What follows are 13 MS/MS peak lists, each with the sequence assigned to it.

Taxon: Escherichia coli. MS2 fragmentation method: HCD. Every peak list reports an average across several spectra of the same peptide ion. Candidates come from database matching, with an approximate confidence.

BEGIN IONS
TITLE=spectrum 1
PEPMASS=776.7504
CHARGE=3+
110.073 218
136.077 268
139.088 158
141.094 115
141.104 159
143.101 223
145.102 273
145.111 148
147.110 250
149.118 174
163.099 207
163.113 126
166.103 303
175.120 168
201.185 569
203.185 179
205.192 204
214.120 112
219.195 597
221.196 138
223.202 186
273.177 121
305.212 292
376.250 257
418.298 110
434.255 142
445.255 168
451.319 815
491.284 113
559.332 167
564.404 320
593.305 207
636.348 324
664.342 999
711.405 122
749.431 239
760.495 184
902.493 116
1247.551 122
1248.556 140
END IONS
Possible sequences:
* [iTRAQ8plex]-EGPVNTPEGGYVIMEK[iTRAQ8plex] [highly likely]
Matched intensity: 19%; Cleavages seen: 5 of 15; Stretches of unproven order: P3-T6, P7-I13, M14-E15
Ions assigned: 136.077 immonium Y, 305.212 whole tag, 434.255 b1, 451.319 y1, 491.284 b2, 711.405 y3, 902.493 b6

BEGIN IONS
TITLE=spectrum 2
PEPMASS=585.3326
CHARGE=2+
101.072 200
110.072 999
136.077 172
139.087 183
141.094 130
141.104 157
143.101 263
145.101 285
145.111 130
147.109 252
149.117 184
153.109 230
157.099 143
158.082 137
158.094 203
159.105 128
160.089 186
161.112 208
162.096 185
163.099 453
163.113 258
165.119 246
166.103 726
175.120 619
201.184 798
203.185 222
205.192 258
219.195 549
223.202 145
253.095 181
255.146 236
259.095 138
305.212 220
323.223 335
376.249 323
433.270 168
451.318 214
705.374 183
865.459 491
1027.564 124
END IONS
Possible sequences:
* [iTRAQ8plex]-ALSSNAFR [highly likely]
Matched intensity: 12%; Cleavages seen: 2 of 7; Protein: ATP-dependent RNA helicase HrpA (hrpA, P43329); Protein's organism: Escherichia coli; Stretches of unproven order: L2-F7
Ions assigned: 158.094 y1-NH3, 175.120 y1, 305.212 whole tag, 376.249 b1

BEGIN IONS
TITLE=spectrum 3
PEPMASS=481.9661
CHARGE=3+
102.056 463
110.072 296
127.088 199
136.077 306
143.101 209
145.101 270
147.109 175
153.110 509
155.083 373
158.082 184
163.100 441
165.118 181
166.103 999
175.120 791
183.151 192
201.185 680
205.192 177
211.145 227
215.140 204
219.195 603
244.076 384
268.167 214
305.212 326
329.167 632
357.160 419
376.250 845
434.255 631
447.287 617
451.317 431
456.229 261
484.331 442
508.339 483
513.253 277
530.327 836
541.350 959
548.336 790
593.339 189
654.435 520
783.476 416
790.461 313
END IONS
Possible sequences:
* [iTRAQ8plex]-AATIELGPLVR [almost certain]
Matched intensity: 43%; Cleavages seen: 8 of 10; Protein: Probable protein adenylyltransferase Fic (fic, P20605); Protein's organism: Escherichia coli; Stretches of unproven order: P8-V10
Ions assigned: 102.056 immonium E, 175.120 y1, 268.167 int LGP, 305.212 whole tag, 376.250 b1, 447.287 b2, 484.331 y4, 530.327 b3-H2O, 541.350 y5, 548.336 b3, 654.435 y6, 783.476 y7, 790.461 b5

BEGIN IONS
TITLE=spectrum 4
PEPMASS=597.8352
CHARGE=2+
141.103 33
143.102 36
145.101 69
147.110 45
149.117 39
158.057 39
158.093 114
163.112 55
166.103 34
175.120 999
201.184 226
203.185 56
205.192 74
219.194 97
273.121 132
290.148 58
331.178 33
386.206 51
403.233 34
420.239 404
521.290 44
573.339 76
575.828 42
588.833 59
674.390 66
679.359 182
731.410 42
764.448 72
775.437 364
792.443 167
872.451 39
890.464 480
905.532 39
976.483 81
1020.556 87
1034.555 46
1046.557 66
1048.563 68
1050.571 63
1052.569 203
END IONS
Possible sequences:
* [iTRAQ8plex]-DTTGLIDR [almost certain]
Matched intensity: 60%; Cleavages seen: 7 of 7; Protein: 3-oxoacyl-[acyl-carrier-protein] synthase 1 (fabB, P0A953); Protein's organism: Escherichia coli; Stretches of unproven order: none
Ions assigned: 158.093 y1-NH3, 175.120 y1, 273.121 y2-NH3, 290.148 y2, 386.206 y3-NH3, 403.233 y3, 420.239 b1, 521.290 b2, 573.339 y5, 588.833 precursor-H2O 2+, 674.390 y6, 679.359 b4, 764.448 a5, 775.437 y7, 792.443 b5, 905.532 b6, 1020.556 b7

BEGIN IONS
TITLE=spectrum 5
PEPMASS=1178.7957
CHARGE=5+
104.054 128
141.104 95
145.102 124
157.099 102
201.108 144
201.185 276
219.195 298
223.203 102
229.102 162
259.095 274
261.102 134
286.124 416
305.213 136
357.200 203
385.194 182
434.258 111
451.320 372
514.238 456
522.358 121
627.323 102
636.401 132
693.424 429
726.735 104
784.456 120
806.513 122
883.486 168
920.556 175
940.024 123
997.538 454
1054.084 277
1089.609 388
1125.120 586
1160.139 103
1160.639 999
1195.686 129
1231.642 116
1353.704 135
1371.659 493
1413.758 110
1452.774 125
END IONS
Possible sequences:
* [iTRAQ8plex]-EGQLDDK[iTRAQ8plex]EIEIDLAAAPMGVEIMAPPGMEEMTSQLQSMFQNLGGQK[iTRAQ8plex] [highly likely]
Matched intensity: 78%; Cleavages seen: 16 of 45; Protein: ATP-dependent protease ATPase subunit HslU (hslU, P0A6H5); Protein's organism: Escherichia coli; Stretches of unproven order: G2-E10, P17-A24, P25-Q36, S37-M38, F39-Q40, G44-Q45
Ions assigned: 104.054 immonium M, 157.099 int GV, 201.108 int PM-CO, 229.102 int PM, 259.095 int EE, 286.124 int PMG, 305.213 whole tag, 385.194 int PMGV, 434.258 b1, 451.320 y1, 514.238 int PMGVE, 627.323 int PMGVEI, 636.401 y3, 693.424 y4, 806.513 y5, 883.486 b10 2+, 920.556 y6, 940.024 b11 2+, 997.538 b12 2+, 1054.084 b13 2+, 1089.609 b14 2+, 1125.120 b15 2+, 1160.639 b16 2+, 1195.686 y8, 1371.659 y22 2+, 1413.758 y10

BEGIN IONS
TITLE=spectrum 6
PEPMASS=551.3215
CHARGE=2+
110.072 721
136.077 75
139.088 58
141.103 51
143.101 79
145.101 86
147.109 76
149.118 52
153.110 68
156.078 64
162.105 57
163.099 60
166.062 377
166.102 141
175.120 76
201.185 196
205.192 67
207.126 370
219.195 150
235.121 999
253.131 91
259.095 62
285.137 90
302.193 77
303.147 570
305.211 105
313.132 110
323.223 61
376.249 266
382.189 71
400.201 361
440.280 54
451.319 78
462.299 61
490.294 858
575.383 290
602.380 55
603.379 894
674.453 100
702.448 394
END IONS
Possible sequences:
* [iTRAQ8plex]-ANLVPHF [almost certain]
Matched intensity: 73%; Cleavages seen: 5 of 6; Protein: Ribosome maturation factor RimP (rimP, P0A8A8); Protein's organism: Escherichia coli; Stretches of unproven order: H6-F7
Ions assigned: 110.072 immonium H, 207.126 int PH-CO, 235.121 int PH, 285.137 y2-H2O, 303.147 y2, 305.211 whole tag, 376.249 b1, 382.189 y3-H2O, 400.201 y3, 462.299 a2, 490.294 b2, 575.383 a3, 603.379 b3, 674.453 a4, 702.448 b4

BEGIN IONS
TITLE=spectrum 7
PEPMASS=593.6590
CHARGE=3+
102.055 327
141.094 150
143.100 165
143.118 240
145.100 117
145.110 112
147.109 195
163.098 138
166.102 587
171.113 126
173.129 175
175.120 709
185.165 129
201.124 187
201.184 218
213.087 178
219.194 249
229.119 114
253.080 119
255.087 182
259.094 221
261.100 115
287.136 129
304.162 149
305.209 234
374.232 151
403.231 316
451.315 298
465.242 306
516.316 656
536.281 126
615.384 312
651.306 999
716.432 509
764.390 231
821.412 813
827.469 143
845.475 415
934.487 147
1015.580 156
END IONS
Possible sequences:
* [iTRAQ8plex]-C[Carbamidomethyl]ADLGLETVIVER [almost certain]
Matched intensity: 68%; Cleavages seen: 12 of 12; Protein: Dihydrolipoyl dehydrogenase (lpdA, P0A9P0); Protein's organism: Escherichia coli; Stretches of unproven order: none
Ions assigned: 102.055 immonium E, 143.118 int LG-CO, 171.113 int LG, 173.129 int TV-CO, 175.120 y1, 201.124 int TV, 229.119 int DL, 287.136 y2-NH3, 304.162 y2, 305.209 whole tag, 403.231 y3, 465.242 b1, 516.316 y4, 536.281 b2, 615.384 y5, 651.306 b3, 716.432 y6, 764.390 b4, 821.412 b5, 827.469 y7-H2O, 845.475 y7, 1015.580 y9

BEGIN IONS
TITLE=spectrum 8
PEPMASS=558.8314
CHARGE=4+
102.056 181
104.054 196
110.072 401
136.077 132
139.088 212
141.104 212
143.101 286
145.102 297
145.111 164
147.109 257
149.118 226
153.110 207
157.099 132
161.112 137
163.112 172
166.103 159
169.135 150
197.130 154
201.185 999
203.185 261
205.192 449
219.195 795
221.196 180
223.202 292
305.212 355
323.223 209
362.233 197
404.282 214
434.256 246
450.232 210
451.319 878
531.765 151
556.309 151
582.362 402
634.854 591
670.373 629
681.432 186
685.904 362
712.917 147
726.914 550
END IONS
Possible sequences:
* [iTRAQ8plex]-ETGEK[iTRAQ8plex]DALVVMK[iTRAQ8plex] [almost certain]
Matched intensity: 35%; Cleavages seen: 7 of 11; Protein: Acetyl-coenzyme A carboxylase carboxyl transferase subunit beta (accD, P0A9Q5); Protein's organism: Escherichia coli; Stretches of unproven order: T2-D6
Ions assigned: 102.056 immonium E, 104.054 immonium M, 305.212 whole tag, 434.256 b1, 451.319 y1, 582.362 y2, 634.854 b6 2+, 670.373 b7 2+, 681.432 y3, 726.914 b8 2+

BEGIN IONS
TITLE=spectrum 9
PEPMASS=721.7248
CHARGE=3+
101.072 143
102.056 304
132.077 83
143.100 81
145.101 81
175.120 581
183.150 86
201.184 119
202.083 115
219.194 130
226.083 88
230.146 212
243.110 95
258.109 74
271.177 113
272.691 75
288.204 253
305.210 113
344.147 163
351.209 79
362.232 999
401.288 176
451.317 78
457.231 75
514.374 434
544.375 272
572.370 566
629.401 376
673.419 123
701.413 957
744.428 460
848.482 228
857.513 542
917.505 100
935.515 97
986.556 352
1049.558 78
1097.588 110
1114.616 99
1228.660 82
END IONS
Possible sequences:
* [iTRAQ8plex]-GPIEFSNQELDDLIIR [almost certain]
Matched intensity: 88%; Cleavages seen: 14 of 15; Protein: Glutamate--tRNA ligase (gltX, P04805); Protein's organism: Escherichia coli; Stretches of unproven order: P2-I3
Ions assigned: 101.072 immonium Q, 102.056 immonium E, 175.120 y1, 202.083 int SN, 243.110 int NQ, 258.109 int QE, 271.177 y2-NH3, 288.204 y2, 305.210 whole tag, 344.147 int LDD, 362.232 b1, 401.288 y3, 457.231 int LDDL, 514.374 y4, 544.375 a3, 572.370 b3, 629.401 y5, 673.419 a4, 701.413 b4, 744.428 y6, 848.482 b5, 857.513 y7, 917.505 b6-H2O, 935.515 b6, 986.556 y8, 1049.558 b7, 1097.588 y9-NH3, 1114.616 y9, 1228.660 y10

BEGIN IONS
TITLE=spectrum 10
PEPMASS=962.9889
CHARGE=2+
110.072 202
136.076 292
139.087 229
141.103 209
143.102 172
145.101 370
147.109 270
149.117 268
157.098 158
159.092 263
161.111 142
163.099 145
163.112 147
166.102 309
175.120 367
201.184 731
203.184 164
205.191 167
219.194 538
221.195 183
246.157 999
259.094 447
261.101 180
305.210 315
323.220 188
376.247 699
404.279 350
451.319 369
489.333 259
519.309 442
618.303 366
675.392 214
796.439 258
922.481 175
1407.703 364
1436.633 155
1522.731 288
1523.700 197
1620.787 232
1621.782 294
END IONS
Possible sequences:
* [iTRAQ8plex]-AIADELFGADWADAR [highly likely]
Matched intensity: 30%; Cleavages seen: 6 of 14; Protein: Deoxyribose-phosphate aldolase (deoC, P0A6L0); Protein's organism: Escherichia coli; Stretches of unproven order: A3-D4, E5-D10, W11-D13
Ions assigned: 159.092 immonium W, 175.120 y1, 246.157 y2, 305.210 whole tag, 376.247 b1, 489.333 b2, 618.303 y5, 675.392 b4, 1436.633 y13

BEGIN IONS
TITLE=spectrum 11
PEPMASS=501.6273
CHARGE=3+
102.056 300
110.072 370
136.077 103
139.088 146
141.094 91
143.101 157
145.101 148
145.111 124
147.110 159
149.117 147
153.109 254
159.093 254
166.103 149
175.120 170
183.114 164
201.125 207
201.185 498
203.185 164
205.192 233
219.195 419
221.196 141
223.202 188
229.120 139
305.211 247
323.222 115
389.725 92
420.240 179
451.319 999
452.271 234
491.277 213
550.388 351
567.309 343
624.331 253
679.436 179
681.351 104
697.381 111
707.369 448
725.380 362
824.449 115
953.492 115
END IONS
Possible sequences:
* [iTRAQ8plex]-FDGTVEVK[iTRAQ8plex] [almost certain]
Matched intensity: 42%; Cleavages seen: 6 of 7; Protein: Glyceraldehyde-3-phosphate dehydrogenase A (gapA, P0A9B2); Protein's organism: Escherichia coli; Stretches of unproven order: F1-D2
Ions assigned: 102.056 immonium E, 305.211 whole tag, 451.319 y1, 550.388 y2, 567.309 b2, 624.331 b3, 679.436 y3, 697.381 a4, 707.369 b4-H2O, 725.380 b4, 824.449 b5, 953.492 b6

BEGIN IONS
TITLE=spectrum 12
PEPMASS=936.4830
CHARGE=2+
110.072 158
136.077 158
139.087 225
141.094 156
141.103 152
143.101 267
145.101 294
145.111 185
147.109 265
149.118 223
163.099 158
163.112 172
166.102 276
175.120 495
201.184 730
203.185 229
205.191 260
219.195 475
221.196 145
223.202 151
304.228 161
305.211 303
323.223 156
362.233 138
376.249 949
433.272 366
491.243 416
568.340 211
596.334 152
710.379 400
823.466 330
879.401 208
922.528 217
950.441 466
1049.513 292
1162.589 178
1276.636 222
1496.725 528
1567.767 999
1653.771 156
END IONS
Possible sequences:
* [iTRAQ8plex]-AGYNLVASATEGQMR [almost certain]
Matched intensity: 49%; Cleavages seen: 9 of 14; Protein: D-alanyl-D-alanine carboxypeptidase DacA (dacA, P0AEB2); Protein's organism: Escherichia coli; Stretches of unproven order: S8-E11, G12-M14
Ions assigned: 136.077 immonium Y, 175.120 y1, 305.211 whole tag, 376.249 b1, 433.272 b2, 491.243 y4, 568.340 a3, 596.334 b3, 710.379 b4, 823.466 b5, 879.401 y8, 922.528 b6, 950.441 y9, 1049.513 y10, 1162.589 y11, 1276.636 y12, 1496.725 y14

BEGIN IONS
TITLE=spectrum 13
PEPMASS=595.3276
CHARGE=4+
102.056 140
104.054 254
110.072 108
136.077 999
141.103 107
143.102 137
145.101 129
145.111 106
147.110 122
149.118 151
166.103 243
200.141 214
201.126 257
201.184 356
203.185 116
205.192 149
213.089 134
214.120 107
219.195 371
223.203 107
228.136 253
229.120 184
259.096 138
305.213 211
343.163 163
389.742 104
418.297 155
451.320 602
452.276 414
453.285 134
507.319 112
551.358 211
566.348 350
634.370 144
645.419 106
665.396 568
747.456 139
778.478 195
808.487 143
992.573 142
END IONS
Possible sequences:
* [iTRAQ8plex]-FVNLVDLNIADYMDK[iTRAQ8plex] [almost certain]
Matched intensity: 60%; Cleavages seen: 7 of 14; Protein: ADP-L-glycero-D-manno-heptose-6-epimerase (hldD, P67910); Protein's organism: Escherichia coli; Stretches of unproven order: V5-D6, L7-M13
Ions assigned: 104.054 immonium M, 136.077 immonium Y, 200.141 int NL-CO, 201.126 int DL-CO, 214.120 int VN, 228.136 int NL, 229.120 int DL, 305.213 whole tag, 343.163 int DLN, 451.320 y1, 452.276 b1, 453.285 b1 M+1, 551.358 b2, 566.348 y2, 665.396 b3, 778.478 b4, 992.573 b6